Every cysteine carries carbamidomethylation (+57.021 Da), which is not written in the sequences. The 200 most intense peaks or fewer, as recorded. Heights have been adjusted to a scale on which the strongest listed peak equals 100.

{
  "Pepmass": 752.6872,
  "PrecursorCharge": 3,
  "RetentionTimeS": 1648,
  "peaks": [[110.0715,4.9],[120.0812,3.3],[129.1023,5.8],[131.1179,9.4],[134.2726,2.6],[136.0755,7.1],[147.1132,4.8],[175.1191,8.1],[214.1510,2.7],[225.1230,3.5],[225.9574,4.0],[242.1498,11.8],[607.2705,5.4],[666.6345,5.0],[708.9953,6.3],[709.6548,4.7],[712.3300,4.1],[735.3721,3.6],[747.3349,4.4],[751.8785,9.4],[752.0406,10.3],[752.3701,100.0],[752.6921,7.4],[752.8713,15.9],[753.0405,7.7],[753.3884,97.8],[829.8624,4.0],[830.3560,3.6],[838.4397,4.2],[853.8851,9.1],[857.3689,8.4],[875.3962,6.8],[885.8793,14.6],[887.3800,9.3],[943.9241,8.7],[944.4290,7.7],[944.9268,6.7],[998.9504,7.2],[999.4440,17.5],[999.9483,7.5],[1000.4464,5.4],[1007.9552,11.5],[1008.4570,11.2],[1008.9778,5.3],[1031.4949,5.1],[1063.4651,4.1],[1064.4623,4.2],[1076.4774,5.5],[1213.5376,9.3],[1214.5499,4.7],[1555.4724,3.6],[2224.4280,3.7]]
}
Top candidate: LQQLDNMTVHSNQWEEQR
P(correct): 0.99
Other candidates: -
PTMs: none | Chemical formula: C94H146N30O33S | Calculated monoisotopic mass: 2255.0389 Da | Bond coverage: 9 of 17 | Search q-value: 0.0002 | Order not fixed by the main ion series: L1-Q2, N6-V9, S11-N12, W14-Q17
Identified fragments: 175.1191 is y(1); 747.3349 is y(5); 875.3962 is y(6); 1076.4774 is y(8); 1213.5376 is y(9); 607.2705 is y(9)^2; 829.8624 is y(13)^2; 887.3800 is y(14)^2; 943.9241 is y(15)^2; 1007.9552 is y(16)^2; 242.1498 is b(2); 998.9504 is y(16)-H2O^2; 999.4440 is y(16)-NH3^2; 1063.4651 is y(17)-NH3^2; 225.1230 is b(2)-NH3; 214.1510 is a(2); 110.0715 is imm. H; 944.4290 is y(15)^2 M+1; 944.9268 is y(15)^2 M+2; 999.9483 is y(16)-NH3^2 M+1; 1000.4464 is y(16)-NH3^2 M+2; 1008.4570 is y(16)^2 M+1; 1214.5499 is y(9) M+1

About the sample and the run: Species of origin: Scophthalmus maximus. Sample conditions: material: liver lipid droplets; time: 48 hours post-injection; treatment: PBS injection (control). Enzyme used for proteolysis: trypsin. Instrument used: Q Exactive HF. Fragmentation used: HCD.